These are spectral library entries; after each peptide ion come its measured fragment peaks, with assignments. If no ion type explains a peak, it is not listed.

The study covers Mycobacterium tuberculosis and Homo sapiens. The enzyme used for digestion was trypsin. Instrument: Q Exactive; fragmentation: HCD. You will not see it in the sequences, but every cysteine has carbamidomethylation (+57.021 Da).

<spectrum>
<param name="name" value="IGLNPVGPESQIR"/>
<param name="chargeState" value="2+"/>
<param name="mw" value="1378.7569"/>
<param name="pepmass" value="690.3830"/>
<MZ>101.071 143.117 171.112 175.118 285.155 314.133 491.768 503.291 729.385 786.407 885.475 982.531 1096.568</MZ>
<h>14.0 14.0 26.6 56.3 14.0 13.9 22.1 12.7 44.4 87.6 18.9 100.0 13.5</h>
<label>"imm. Q" "a2" "b2" "y1" "internal GLN" "internal PES" "y9++" "y4" "y6" "y7" "y8" "y9" "y10"</label>
</spectrum>
Chance of being right: 99%